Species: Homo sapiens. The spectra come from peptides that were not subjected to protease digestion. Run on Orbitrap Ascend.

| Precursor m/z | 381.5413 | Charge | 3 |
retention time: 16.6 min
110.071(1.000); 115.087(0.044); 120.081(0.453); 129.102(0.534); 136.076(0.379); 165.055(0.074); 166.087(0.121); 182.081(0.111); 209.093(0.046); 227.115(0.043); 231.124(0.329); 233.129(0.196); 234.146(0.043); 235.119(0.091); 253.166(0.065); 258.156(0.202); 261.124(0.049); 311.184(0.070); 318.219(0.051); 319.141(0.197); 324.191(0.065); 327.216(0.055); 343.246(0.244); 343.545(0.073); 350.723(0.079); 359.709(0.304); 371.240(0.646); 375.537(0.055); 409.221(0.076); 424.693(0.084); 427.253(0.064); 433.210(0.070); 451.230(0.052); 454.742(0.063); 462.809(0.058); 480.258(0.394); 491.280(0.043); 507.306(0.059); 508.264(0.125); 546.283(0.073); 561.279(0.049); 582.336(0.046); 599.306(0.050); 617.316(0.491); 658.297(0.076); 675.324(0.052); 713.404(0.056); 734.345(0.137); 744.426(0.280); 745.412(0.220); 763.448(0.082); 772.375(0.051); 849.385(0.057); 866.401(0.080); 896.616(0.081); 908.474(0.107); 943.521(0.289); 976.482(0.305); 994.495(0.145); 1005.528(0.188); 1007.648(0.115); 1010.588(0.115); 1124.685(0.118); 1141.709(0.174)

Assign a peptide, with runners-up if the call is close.
RTLPNNKHY
Match confidence: 99%

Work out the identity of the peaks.
182.081  y1
319.141  y2
561.279  y4
675.324  y5
772.375  y6
258.156  b2
371.240  b3
582.336  b5
658.297  y5-NH3
943.521  b8-H2O
343.246  a3
375.537  prec-H2O^3
110.071  H immonium
136.076  Y immonium
Probably co-isolated: HPYKHSFRA (3+, m/z 381.53): b2 235.119, y4 480.258, y5 617.316, y6 745.412, y7 908.474, y8 1005.528